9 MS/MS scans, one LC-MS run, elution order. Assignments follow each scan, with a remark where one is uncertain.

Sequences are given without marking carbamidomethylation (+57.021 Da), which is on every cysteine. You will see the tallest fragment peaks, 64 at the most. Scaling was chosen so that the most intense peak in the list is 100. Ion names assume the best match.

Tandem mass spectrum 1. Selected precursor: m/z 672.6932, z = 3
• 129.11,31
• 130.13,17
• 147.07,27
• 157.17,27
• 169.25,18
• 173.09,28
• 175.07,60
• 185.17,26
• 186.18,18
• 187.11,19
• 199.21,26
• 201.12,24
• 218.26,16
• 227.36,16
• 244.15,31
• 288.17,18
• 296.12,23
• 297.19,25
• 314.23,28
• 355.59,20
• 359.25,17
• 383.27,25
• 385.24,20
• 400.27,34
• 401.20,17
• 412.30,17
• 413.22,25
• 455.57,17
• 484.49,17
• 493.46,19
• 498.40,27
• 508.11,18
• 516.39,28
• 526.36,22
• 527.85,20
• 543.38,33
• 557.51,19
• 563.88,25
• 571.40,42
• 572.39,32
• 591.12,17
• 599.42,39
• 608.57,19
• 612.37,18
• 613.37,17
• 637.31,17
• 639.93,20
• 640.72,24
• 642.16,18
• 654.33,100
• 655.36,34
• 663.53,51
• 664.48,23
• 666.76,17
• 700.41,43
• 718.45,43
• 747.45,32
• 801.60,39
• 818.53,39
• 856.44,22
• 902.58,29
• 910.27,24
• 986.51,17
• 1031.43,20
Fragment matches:
y1-H2O: 157.17
y1: 175.07
b2: 199.21
b4++: 218.26
y3-NH3: 383.27
y3: 400.27
y5: 599.42
b12++: 608.57
precursor-H2O+++: 666.76
y6: 700.41
b7: 747.45
y7: 801.60
b8: 818.53
y8: 902.58
b10: 986.51
Call: TPVHNVVAPAQTTTAQPQR
Match confidence: 99%
Bonds covered: 11 of 18 | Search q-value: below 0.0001

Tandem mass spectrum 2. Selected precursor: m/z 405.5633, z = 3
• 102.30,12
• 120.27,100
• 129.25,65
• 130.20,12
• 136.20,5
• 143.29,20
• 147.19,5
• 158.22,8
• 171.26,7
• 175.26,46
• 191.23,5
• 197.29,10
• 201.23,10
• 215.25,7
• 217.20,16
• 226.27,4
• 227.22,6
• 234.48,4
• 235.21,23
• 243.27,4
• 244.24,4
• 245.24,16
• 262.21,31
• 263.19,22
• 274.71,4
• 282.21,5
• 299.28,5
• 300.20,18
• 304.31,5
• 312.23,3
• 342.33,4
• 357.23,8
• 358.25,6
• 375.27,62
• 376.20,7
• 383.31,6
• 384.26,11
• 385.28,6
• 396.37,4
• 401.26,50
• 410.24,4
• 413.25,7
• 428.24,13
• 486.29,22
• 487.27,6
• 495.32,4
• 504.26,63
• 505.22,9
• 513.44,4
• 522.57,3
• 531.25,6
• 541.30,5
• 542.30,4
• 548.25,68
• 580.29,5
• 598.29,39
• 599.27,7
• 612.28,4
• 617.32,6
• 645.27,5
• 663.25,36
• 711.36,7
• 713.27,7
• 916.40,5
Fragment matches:
a2: 143.29
b2: 171.26
y1: 175.26
y2-NH3: 245.24
y2: 262.21
b3-NH3: 282.21
b3: 299.28
y3-H2O: 357.23
y3: 375.27
y3 isotope: 376.20
b4: 396.37
y7-H2O++: 401.26
y7++: 410.24
y4-H2O: 486.29
y4: 504.26
y4 isotope: 505.22
b6-H2O: 580.29
b6: 598.29
b6 isotope: 599.27
y5: 617.32
b7: 711.36
Call: GLKPSDIELSR
Match confidence: 99%
Bonds covered: 8 of 10 | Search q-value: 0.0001 | From protein: Uncharacterized protein (SPN3US_0077, G5DEH0)

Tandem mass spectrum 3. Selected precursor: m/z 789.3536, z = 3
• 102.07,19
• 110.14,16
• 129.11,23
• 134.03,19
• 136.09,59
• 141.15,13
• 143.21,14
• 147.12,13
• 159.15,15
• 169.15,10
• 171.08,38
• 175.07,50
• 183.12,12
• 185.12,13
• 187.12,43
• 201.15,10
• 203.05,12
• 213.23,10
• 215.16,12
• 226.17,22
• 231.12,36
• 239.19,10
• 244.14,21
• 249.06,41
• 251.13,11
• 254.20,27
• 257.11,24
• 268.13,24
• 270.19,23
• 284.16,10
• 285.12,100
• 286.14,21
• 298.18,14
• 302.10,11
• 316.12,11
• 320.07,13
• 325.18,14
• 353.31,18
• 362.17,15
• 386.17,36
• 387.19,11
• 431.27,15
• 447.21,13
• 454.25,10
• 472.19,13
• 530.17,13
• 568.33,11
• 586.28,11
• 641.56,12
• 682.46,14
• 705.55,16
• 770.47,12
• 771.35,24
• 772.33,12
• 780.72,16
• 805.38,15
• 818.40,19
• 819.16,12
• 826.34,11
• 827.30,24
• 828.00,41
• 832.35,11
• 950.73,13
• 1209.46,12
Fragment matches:
imm. H: 110.14
y1: 134.03
imm. Y: 136.09
b2++: 143.21
y2: 249.06
a2: 257.11
b2: 285.12
y3-H2O: 302.10
y3: 320.07
b3: 386.17
b3 isotope: 387.19
b13+++: 447.21
b5: 586.28
b12++: 641.56
b14++: 705.55
b16-H2O++: 818.40
b16++: 827.30
Call: FHTLSGGKPQVEGAEDYTEADD
Match confidence: 90%
Bonds covered: 10 of 21 | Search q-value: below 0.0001

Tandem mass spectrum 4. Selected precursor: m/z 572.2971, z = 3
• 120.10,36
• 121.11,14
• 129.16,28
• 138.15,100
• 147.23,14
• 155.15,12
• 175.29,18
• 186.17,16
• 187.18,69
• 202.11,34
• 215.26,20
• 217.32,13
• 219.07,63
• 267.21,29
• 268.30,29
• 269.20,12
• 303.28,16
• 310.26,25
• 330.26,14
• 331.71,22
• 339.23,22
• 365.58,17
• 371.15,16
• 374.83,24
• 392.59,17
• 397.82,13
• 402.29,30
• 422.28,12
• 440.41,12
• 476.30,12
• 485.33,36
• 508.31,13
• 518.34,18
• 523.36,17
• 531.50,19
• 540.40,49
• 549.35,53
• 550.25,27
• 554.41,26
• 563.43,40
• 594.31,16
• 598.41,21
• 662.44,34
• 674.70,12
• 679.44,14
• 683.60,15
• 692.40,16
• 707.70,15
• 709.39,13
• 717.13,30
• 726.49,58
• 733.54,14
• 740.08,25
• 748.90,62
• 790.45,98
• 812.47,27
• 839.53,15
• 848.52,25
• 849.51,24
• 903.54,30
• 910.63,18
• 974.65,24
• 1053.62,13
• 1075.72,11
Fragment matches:
y1: 175.29
b2: 219.07
y2: 303.28
y5++: 331.71
b7++ or b4-H2O: 371.15
b8-H2O++: 397.82
y3: 402.29
b5-H2O: 485.33
b11-H2O++: 518.34
y4: 549.35
y5: 662.44
y13++: 692.40
y6: 733.54
y14++: 748.90
y7: 790.45
b8: 812.47
y8: 903.54
y9: 974.65
b11: 1053.62
y10: 1075.72
Call: AM(ox)IGNHTAIGAIM(ox)VQR
Match confidence: 99%
Bonds covered: 12 of 15 | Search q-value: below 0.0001

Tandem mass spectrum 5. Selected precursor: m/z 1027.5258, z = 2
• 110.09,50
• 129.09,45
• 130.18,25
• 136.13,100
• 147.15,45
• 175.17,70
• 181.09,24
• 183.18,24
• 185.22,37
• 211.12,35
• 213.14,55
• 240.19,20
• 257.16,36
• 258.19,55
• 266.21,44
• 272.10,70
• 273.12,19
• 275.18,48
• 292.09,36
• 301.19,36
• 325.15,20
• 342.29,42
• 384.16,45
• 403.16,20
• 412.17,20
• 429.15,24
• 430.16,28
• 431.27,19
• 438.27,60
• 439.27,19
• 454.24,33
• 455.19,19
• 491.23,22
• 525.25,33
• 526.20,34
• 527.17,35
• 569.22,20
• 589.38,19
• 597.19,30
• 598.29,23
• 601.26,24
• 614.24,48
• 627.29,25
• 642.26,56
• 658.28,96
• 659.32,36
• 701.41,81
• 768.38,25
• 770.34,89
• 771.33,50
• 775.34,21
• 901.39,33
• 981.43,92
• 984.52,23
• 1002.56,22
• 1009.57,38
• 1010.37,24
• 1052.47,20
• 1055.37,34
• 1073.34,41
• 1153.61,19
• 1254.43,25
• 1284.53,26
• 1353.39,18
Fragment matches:
imm. H: 110.09
y1-H2O: 129.09
imm. Y: 136.13
y1: 147.15
a2: 185.22
b2: 213.14
y2-H2O: 257.16
y2: 275.18
b3-NH3: 325.15
b3: 342.29
y3: 438.27
y3 isotope: 439.27
y8++: 491.23
y4: 601.26
b5: 642.26
y5: 658.28
y5 isotope: 659.32
b6: 770.34
y13++: 775.34
b7: 901.39
y8: 981.43
b8-H2O: 984.52
b8: 1002.56
y9: 1052.47
b9: 1073.34
y10: 1153.61
y11: 1284.53
Call: LVEYHQMTAPLIGYYQK
Match confidence: 99%
Bonds covered: 13 of 16 | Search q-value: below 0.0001

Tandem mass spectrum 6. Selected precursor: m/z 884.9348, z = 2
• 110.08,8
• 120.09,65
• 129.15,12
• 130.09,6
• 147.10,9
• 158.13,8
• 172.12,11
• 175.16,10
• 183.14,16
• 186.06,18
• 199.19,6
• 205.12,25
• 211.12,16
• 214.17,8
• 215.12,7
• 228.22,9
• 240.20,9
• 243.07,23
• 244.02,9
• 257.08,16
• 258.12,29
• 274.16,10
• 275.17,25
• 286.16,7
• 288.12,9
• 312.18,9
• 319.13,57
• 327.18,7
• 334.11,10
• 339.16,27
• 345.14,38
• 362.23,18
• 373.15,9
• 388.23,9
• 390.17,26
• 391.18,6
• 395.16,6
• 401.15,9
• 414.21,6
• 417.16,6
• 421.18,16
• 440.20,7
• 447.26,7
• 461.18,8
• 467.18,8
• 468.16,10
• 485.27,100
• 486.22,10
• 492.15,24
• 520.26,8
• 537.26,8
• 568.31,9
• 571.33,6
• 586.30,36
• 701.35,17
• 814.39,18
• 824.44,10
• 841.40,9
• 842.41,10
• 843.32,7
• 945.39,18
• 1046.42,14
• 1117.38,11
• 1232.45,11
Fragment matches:
y1: 147.10
b2: 205.12
y2-H2O: 257.08
y2-NH3: 258.12
y2: 275.17
b3: 319.13
a4: 362.23
b4-NH3: 373.15
y3: 388.23
b4: 390.17
b4 isotope: 391.18
y4-H2O: 467.18
y4-NH3: 468.16
y4: 485.27
y4 isotope: 486.22
b5-NH3: 520.26
b5: 537.26
y5-H2O: 568.31
y5: 586.30
y6: 701.35
y7: 814.39
b8: 824.44
y8: 945.39
y9: 1046.42
y11: 1232.45
Call: FGNAFDATMLDTPLQK
Match confidence: 99%
Bonds covered: 13 of 15 | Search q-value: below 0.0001 | From protein: Peptidase M15 (SPN3US_0158, G5DEQ1)

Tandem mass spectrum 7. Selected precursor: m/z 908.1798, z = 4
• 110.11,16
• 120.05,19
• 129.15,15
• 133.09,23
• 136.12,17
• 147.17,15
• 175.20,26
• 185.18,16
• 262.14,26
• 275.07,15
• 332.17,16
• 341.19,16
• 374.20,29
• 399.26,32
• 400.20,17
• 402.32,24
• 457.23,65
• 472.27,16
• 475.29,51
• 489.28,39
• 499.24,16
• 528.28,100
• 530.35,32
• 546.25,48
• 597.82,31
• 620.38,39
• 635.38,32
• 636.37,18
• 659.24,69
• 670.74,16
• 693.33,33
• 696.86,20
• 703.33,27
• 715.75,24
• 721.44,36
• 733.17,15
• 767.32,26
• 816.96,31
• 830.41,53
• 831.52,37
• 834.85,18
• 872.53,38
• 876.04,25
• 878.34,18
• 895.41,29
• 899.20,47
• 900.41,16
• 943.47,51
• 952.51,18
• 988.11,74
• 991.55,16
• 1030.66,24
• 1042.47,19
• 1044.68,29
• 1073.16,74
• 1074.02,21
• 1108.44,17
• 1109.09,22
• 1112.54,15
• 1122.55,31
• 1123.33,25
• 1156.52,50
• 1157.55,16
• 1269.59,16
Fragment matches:
imm. H: 110.11
imm. F: 120.05
y1: 175.20
y3: 402.32
y4-NH3 or a4: 472.27
y4: 489.28
y8++: 528.28
y5: 620.38
b15+++: 635.38
b16+++: 659.24
b17+++: 696.86
b11++: 733.17
y6: 767.32
y7-NH3: 878.34
y7: 895.41
b15-H2O++: 943.47
b15++ or y24+++: 952.51
b16++: 988.11
b17++: 1044.68
b18++: 1073.16
y9: 1112.54
b19++: 1122.55
Call: VRDEFETFFHRPQTLALGVCNGCQM(ox)MSNLR
Match confidence: 60%
Not ruled out: VRDEFETFFHRPQTLALGVCNGCQMM(ox)SNLR (confidence 35%)
Positional isomers that this scan does not fully resolve.

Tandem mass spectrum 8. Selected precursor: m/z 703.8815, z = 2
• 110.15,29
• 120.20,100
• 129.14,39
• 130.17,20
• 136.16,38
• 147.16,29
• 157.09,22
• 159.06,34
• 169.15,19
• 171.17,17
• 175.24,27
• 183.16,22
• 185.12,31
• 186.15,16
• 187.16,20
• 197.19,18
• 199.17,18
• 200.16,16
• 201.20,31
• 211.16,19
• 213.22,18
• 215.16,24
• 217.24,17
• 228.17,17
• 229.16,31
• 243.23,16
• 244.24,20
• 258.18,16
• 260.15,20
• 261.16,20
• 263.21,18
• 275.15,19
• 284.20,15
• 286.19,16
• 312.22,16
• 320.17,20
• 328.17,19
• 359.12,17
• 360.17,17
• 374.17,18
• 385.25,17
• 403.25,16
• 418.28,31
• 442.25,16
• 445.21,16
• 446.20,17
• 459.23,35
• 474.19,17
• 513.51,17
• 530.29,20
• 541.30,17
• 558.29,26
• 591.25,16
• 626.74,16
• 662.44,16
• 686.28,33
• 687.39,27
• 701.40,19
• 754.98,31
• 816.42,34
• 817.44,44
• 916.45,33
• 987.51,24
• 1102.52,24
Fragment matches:
imm. F: 120.20
y1-H2O: 129.14
y1: 147.16
b2: 159.06
y2-NH3: 243.23
y2: 260.15
b4-H2O: 403.25
y4: 418.28
b5-H2O: 474.19
b6: 591.25
y7: 701.40
y8: 816.42
Call: TGFDAVDGLITGLK
Match confidence: 90%
Bonds covered: 6 of 13 | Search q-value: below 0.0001 | From protein: Uncharacterized protein (SPN3US_0238, G5DEY1)

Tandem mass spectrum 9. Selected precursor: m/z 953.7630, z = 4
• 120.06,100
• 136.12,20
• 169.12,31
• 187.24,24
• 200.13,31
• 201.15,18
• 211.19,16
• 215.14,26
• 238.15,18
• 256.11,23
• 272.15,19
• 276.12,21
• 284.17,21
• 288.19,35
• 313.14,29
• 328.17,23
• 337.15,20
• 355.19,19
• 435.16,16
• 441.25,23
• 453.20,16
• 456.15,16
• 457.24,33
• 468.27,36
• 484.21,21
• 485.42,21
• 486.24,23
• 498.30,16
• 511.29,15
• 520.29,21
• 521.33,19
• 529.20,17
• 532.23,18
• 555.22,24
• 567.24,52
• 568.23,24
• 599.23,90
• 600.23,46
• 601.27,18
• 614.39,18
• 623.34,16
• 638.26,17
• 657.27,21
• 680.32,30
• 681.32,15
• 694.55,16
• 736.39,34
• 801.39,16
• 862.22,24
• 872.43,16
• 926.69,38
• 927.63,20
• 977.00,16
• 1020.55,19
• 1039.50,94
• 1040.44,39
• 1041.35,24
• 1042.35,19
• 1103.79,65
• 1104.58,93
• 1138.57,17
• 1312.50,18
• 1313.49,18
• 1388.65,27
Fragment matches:
imm. F: 120.06
imm. Y: 136.12
b2: 215.14
b3: 272.15
y2: 276.12
y4-H2O: 484.21
b6-H2O: 511.29
b6: 529.20
y5: 599.23
y5 isotope: 600.23
y18+++: 680.32
y12++: 694.55
y20+++: 736.39
y15++: 862.22
y16++: 926.69
y20++: 1103.79
y24++: 1312.50
Call: VDGASVDALAAAFGFTLPASVEATYPVLRPILPPEEK
Match confidence: 90%
Bonds covered: 11 of 36 | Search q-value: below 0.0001 | From protein: Uncharacterized protein (SPN3US_0224, G5DEW7)

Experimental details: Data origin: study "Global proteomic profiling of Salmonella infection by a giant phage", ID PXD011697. The sample derives from Salmonella phage SPN3US. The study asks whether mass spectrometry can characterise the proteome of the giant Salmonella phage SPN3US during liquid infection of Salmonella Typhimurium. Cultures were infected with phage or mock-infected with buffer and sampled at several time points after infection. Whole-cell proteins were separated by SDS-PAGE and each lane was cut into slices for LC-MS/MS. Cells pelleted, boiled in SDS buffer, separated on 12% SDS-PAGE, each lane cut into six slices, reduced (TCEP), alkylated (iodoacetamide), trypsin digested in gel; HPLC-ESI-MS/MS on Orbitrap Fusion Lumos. The sample: material: cells; medium: M9CA medium with glucose. Proteins were cut into peptides with trypsin. Measurements were performed with Orbitrap Fusion Lumos as the instrument. Fragment tolerance: 0.5 m/z.